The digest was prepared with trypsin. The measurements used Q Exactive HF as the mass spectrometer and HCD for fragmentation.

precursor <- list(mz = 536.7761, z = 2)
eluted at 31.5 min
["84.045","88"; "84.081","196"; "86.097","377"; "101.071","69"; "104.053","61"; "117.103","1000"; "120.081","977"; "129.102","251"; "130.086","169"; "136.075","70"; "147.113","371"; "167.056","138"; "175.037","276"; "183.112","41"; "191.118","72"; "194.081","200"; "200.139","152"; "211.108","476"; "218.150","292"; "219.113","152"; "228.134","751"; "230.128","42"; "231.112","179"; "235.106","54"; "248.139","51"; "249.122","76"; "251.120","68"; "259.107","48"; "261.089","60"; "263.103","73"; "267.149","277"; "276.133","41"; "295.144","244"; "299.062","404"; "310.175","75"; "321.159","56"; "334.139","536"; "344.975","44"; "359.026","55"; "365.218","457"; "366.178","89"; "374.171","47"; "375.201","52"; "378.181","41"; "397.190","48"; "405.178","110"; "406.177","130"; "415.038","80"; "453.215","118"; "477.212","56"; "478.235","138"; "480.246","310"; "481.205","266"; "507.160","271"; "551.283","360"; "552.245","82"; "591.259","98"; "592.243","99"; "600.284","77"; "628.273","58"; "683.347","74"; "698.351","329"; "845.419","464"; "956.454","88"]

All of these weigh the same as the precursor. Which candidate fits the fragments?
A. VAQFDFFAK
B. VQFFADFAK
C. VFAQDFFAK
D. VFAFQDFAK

VQFFADFAK, candidate B. In terms of matched b and y ions, the counts are 3 for A, 9 for B, 3 for C and 4 for D.

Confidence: 99%
Fragment assignments:
  147.113 y1
  218.150 y2
  365.218 y3
  480.246 y4
  551.283 y5
  698.351 y6
  845.419 y7
  228.134 b2
  375.201 b3
  129.102 y1-H2O
  130.086 y1-NH3
  956.454 y8-NH3
  478.235 y8-H2O++
  211.108 b2-NH3
  200.139 a2
  191.118 internal FA-CO
  219.113 internal FA
  235.106 internal DF-CO
  248.139 internal QF-CO
  263.103 internal DF
  267.149 internal FF-CO
  276.133 internal QF
  295.144 internal FF
  334.139 internal FAD
  405.178 internal ADFA
  481.205 internal FFAD
  84.045 immonium Q-NH3
  84.081 immonium K-NH3
  101.071 immonium Q
  120.081 immonium F